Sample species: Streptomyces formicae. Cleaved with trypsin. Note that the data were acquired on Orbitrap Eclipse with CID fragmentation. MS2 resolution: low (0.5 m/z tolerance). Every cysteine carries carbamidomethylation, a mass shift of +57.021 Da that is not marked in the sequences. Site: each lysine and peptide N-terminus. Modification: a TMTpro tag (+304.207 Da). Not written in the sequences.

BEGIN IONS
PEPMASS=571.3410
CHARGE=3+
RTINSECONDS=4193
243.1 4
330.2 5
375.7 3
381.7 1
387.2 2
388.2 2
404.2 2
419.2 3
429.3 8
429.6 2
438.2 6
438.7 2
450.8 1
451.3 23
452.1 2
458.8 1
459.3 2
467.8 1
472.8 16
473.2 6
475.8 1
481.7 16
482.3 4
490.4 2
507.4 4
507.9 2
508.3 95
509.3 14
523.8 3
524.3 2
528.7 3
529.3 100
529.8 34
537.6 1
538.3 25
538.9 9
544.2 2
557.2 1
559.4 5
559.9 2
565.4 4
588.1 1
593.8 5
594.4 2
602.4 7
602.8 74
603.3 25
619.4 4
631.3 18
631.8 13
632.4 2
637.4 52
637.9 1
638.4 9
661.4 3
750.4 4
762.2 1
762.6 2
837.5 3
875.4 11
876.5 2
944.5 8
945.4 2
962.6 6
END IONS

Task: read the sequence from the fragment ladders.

The precursor appears at m/z 571.3410 with charge 3+; its neutral mass is 1711.001 Da.

We read the y series from the C-terminus, starting from water plus a proton (19.018):
y1 451.3: +432.3 = K(+304.21)
y2 508.3: +57.0 = G
y3 637.4: +129.1 = E
y4 750.4: +113.0 = L/I
y5 837.5: +87.1 = S
From the last y ion up to MH+: 874.5 = a gap, not read here

b ladder, read from the N-terminal end, beginning with a proton (1.007):
b? 661.4: +660.4 = a gap, not read here
b? 762.6: +101.2 = T
b? 875.4: +112.8 = L/I
b? 962.6: +87.2 = S

From these steps alone: (660.4 Da)TLSLEGK. Any L could be I.

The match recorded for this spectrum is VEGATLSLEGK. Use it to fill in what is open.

660.4: [TMTpro]-VEGA, 660.377 by calculation
The whole peptide comes to 1711.001 Da, against 1711.001 measured.

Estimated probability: 99%
What each peak is: 375.7 -> y4++; 419.2 -> y5++; 429.3 -> b6-H2O++; 438.2 -> b6++; 451.3 -> y1; 472.8 -> b7-H2O++; 481.7 -> b7++; 508.3 -> y2; 509.3 -> y2 13C; 529.3 -> b8-H2O++; 538.3 -> b8++; 593.8 -> b9-H2O++; 602.8 -> b9++; 619.4 -> y3-H2O; 631.3 -> b10++; 637.4 -> y3; 661.4 -> b4; 750.4 -> y4; 762.6 -> b5; 837.5 -> y5; 875.4 -> b6; 876.5 -> b6 13C; 944.5 -> b7-H2O; 945.4 -> b7-H2O 13C; 962.6 -> b7